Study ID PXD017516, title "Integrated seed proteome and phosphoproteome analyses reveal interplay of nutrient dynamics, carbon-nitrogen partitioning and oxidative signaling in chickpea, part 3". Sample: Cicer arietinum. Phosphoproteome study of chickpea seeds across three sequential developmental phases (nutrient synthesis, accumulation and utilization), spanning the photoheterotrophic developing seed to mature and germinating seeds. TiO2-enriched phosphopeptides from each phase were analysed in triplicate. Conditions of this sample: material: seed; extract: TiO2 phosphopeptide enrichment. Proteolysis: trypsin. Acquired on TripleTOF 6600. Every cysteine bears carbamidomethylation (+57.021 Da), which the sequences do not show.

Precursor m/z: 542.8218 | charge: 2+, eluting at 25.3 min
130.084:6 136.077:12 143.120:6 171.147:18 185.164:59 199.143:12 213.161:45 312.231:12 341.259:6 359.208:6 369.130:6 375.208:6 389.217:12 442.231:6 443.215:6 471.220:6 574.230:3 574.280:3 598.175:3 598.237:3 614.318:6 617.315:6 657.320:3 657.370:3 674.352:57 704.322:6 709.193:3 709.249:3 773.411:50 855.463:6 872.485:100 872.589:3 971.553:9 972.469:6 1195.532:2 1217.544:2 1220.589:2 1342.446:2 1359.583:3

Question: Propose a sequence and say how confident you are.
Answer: IVVVGLDNAGK
Match probability: 99%

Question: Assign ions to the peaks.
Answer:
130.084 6 unknown
136.077 12 unknown
143.120 6 unknown
171.147 18 unknown
185.164 59 a2
199.143 12 VV internal
213.161 45 b2
312.231 12 b3
341.259 6 unknown
359.208 6 unknown
369.130 6 unknown
375.208 6 unknown
389.217 12 y4
442.231 6 unknown
443.215 6 unknown
471.220 6 unknown
574.230 3 unknown
574.280 3 unknown
598.175 3 unknown
598.237 3 unknown
614.318 6 unknown
617.315 6 y6
657.320 3 y7-NH3
657.370 3 unknown
674.352 57 y7
704.322 6 unknown
709.193 3 unknown
709.249 3 unknown
773.411 50 y8
855.463 6 y9-NH3
872.485 100 y9
872.589 3 unknown
971.553 9 y10
972.469 6 unknown
1195.532 2 unknown
1217.544 2 unknown
1220.589 2 unknown
1342.446 2 unknown
1359.583 3 unknown

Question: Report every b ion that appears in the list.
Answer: b2 and b3.

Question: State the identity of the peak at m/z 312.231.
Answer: The signal at m/z 312.231 is annotated b3: the first 3 residues (IVV), charge 1+.

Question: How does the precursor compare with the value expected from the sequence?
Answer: By calculation the m/z is 542.8217, which means an error of +0.2 ppm.